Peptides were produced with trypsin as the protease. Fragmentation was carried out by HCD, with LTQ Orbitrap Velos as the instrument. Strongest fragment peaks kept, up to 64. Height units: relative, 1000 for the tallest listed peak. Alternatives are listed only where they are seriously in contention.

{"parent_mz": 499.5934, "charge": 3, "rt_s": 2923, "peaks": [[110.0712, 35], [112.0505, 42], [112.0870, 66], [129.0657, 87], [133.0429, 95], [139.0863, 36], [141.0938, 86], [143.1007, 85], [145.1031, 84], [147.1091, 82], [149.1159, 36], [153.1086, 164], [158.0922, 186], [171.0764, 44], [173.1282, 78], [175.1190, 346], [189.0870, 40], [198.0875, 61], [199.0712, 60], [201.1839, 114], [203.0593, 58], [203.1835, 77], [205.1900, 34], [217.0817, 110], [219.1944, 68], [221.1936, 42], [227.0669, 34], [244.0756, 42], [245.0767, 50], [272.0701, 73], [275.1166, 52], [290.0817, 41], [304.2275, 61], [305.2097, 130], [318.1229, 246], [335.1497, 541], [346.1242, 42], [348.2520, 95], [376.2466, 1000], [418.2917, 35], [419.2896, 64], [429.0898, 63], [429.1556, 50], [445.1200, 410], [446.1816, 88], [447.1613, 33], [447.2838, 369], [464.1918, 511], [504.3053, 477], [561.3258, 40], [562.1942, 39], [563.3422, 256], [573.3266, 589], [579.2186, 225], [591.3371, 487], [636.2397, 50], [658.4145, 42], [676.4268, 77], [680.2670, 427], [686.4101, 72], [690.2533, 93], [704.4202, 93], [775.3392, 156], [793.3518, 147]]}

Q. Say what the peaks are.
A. 175.12 is y1, 335.15 is y2, 464.19 is y3, 579.22 is y4, 680.27 is y5, 793.35 is y6, 376.25 is b1, 447.28 is b2, 504.31 is b3, 591.34 is b4, 704.42 is b5, 158.09 is y1-17, 318.12 is y2-17, 446.18 is y3-18, 447.16 is y3-17, 562.19 is y4-17, 775.34 is y6-18, 573.33 is b4-18, 686.41 is b5-18, 348.25 is a1, 419.29 is a2, 563.34 is a4, 676.43 is a5, 129.07 is internal AG, 189.09 is internal TD-28, 199.07 is internal TD-18, 217.08 is internal TD, 227.07 is internal DE-18, 245.08 is internal DE, 272.07 is internal EC(+57.02)-18, 290.08 is internal EC(+57.02), 346.12 is internal TDE, 112.09 is Imm-R-17, 133.04 is Imm-C(cam), 305.21 is cleaved tag

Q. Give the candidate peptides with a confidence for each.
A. (+304.21)-AAGSLLTDEC(+57.02)R 99%

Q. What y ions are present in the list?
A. y1, y2, y3, y4, y5 and y6.

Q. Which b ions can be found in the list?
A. b1, b2, b3, b4 and b5.

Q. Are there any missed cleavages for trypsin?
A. None present.